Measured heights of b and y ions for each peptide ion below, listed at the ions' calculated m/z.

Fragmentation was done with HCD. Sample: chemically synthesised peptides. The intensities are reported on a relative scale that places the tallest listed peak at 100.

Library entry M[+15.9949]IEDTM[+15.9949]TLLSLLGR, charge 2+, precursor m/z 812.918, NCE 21
Ion at 175.12, int. 10 y1
Ion at 232.14, int. 92 y2
Ion at 261.13, int. 73 b2
Ion at 345.22, int. 55 y3
Ion at 390.17, int. 47 b3
Ion at 458.31, int. 35 y4
Ion at 505.20, int. 26 b4
Ion at 545.34, int. 100 y5
Ion at 560.82, int. 2 y10++
Ion at 606.24, int. 17 b5
Ion at 658.42, int. 59 y6
Ion at 682.86, int. 10 y12++
Ion at 739.40, int. 2 y13++
Ion at 753.28, int. 13 b6
Ion at 771.51, int. 22 y7
Ion at 854.33, int. 12 b7
Ion at 872.56, int. 30 y8
Ion at 967.41, int. 24 b8
Ion at 1019.59, int. 21 y9
Ion at 1080.50, int. 35 b9
Ion at 1120.64, int. 21 y10
Ion at 1167.53, int. 12 b10
Ion at 1235.67, int. 45 y11
Ion at 1280.61, int. 9 b11
Ion at 1364.71, int. 66 y12
Ion at 1393.70, int. 23 b12
Ion at 1450.72, int. 2 b13
Ion at 1477.79, int. 1 y13

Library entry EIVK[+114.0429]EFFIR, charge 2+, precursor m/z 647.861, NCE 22
Ion at 175.12, int. 25 y1
Ion at 243.13, int. 23 b2
Ion at 288.20, int. 15 y2
Ion at 342.20, int. 13 b3
Ion at 435.27, int. 26 y3
Ion at 477.26, int. 26 y6++
Ion at 526.80, int. 100 y7++
Ion at 582.34, int. 37 y4
Ion at 583.34, int. 14 y8++
Ion at 584.34, int. 11 b4
Ion at 711.38, int. 50 y5
Ion at 713.38, int. 7 b5
Ion at 860.45, int. 8 b6
Ion at 953.52, int. 43 y6
Ion at 1007.52, int. 7 b7
Ion at 1052.59, int. 31 y7
Ion at 1120.60, int. 12 b8

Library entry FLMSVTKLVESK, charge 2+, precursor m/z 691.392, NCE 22
Ion at 147.11, int. 8 y1
Ion at 234.14, int. 68 y2
Ion at 261.16, int. 52 b2
Ion at 363.19, int. 17 y3
Ion at 392.20, int. 9 b3
Ion at 462.26, int. 7 y4
Ion at 479.23, int. 7 b4
Ion at 495.80, int. 10 y9++
Ion at 561.32, int. 100 y10++
Ion at 575.34, int. 11 y5
Ion at 578.30, int. 7 b5
Ion at 617.86, int. 20 y11++
Ion at 679.35, int. 4 b6
Ion at 703.43, int. 10 y6
Ion at 804.48, int. 35 y7
Ion at 807.44, int. 3 b7
Ion at 903.55, int. 11 y8
Ion at 920.53, int. 8 b8
Ion at 990.58, int. 32 y9
Ion at 1019.60, int. 11 b9
Ion at 1121.62, int. 40 y10
Ion at 1148.64, int. 37 b10
Ion at 1234.71, int. 2 y11
Ion at 1235.67, int. 4 b11

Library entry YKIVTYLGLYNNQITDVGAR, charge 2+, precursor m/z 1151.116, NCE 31
Ion at 175.12, int. 13 y1
Ion at 292.17, int. 71 b2
Ion at 303.18, int. 38 y3
Ion at 402.25, int. 80 y4
Ion at 405.25, int. 64 b3
Ion at 504.32, int. 28 b4
Ion at 517.27, int. 16 y5
Ion at 605.37, int. 20 b5
Ion at 618.32, int. 26 y6
Ion at 731.40, int. 10 y7
Ion at 768.43, int. 24 b6
Ion at 881.51, int. 24 b7
Ion at 938.53, int. 9 b8
Ion at 973.51, int. 15 y9
Ion at 1051.62, int. 12 b9
Ion at 1087.55, int. 38 y10
Ion at 1250.61, int. 52 y11
Ion at 1363.70, int. 21 y12
Ion at 1420.72, int. 100 y13
Ion at 1533.80, int. 33 y14
Ion at 1696.87, int. 14 y15
Ion at 1797.91, int. 12 y16
Ion at 1896.98, int. 6 y17

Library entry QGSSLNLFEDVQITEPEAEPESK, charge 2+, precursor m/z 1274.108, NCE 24
Ion at 460.24, int. 62 y4
Ion at 589.28, int. 8 y5
Ion at 660.32, int. 8 y6
Ion at 700.36, int. 8 b7
Ion at 886.42, int. 100 y8
Ion at 1015.46, int. 23 y9
Ion at 1091.50, int. 8 b10
Ion at 1116.51, int. 54 y10
Ion at 1190.57, int. 8 b11
Ion at 1229.59, int. 23 y11
Ion at 1318.63, int. 15 b12
Ion at 1357.65, int. 23 y12
Ion at 1431.71, int. 15 b13
Ion at 1456.72, int. 8 y13
Ion at 1571.74, int. 15 y14
Ion at 1661.80, int. 15 b15
Ion at 1700.79, int. 15 y15
Ion at 1847.85, int. 8 y16

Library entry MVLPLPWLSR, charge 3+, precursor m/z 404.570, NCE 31
Ion at 175.12, int. 11 y1
Ion at 231.12, int. 46 b2
Ion at 262.15, int. 10 y2
Ion at 329.69, int. 56 y5++
Ion at 344.20, int. 28 b3
Ion at 375.24, int. 84 y3
Ion at 441.25, int. 33 b4
Ion at 561.31, int. 100 y4
Ion at 658.37, int. 70 y5
Ion at 771.45, int. 6 y6
Ion at 868.50, int. 8 y7

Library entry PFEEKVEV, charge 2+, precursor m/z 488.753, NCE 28
Ion at 118.09, int. 100 y1
Ion at 245.13, int. 16 b2
Ion at 247.13, int. 2 y2
Ion at 365.69, int. 3 b6++
Ion at 374.17, int. 5 b3
Ion at 430.21, int. 14 b7++
Ion at 474.29, int. 5 y4
Ion at 503.21, int. 10 b4
Ion at 603.33, int. 9 y5
Ion at 631.31, int. 7 b5
Ion at 730.38, int. 9 b6
Ion at 732.38, int. 26 y6
Ion at 859.42, int. 7 b7
Ion at 879.45, int. 26 y7

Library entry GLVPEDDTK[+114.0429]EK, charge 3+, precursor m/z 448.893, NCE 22
Ion at 171.11, int. 10 b2
Ion at 270.18, int. 7 b3
Ion at 518.29, int. 1 y3
Ion at 538.25, int. 100 y8++
Ion at 587.78, int. 21 y9++
Ion at 619.34, int. 1 y4
Ion at 849.39, int. 3 y6
Ion at 978.44, int. 2 y7